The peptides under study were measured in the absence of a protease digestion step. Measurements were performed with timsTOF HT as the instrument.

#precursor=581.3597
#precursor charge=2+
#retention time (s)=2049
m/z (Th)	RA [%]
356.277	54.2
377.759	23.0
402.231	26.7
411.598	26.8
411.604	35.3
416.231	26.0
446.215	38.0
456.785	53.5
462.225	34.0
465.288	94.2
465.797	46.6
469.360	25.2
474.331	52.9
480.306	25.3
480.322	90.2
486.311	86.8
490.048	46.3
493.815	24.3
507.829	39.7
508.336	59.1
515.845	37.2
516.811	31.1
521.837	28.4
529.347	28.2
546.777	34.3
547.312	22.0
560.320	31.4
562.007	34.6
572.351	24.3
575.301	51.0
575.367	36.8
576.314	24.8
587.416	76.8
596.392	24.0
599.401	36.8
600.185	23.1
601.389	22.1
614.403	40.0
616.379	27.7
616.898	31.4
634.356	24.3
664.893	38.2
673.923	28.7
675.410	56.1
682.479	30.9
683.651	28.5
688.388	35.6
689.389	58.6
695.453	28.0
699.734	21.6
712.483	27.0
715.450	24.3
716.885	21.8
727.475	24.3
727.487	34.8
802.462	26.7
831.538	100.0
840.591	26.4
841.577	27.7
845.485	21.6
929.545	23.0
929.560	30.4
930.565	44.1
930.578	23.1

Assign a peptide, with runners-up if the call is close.
MAKMIIKLIT
Confidence: 99%

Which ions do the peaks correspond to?
y4 (474.331); y5 (587.416); y7 (831.538); y8 2+ (480.322); y9 2+ (515.845); b4 (462.225); b5 (575.301); b6 (688.388); b8 (929.560); b8 2+ (465.288); b9 2+ (521.837); y6-H2O (682.479); a5 (547.312); precursor-H2O 2+ (572.351); internal-KMII (486.311)

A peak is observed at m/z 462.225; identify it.
m/z 462.225, ion b4, the first 4 residues (MAKM), charge 1+.

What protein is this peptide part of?
Glycogen phosphorylase, muscle form (Pygm, Q9WUB3), residues 616 to 625; the same sequence is also encoded elsewhere (other genes: 2).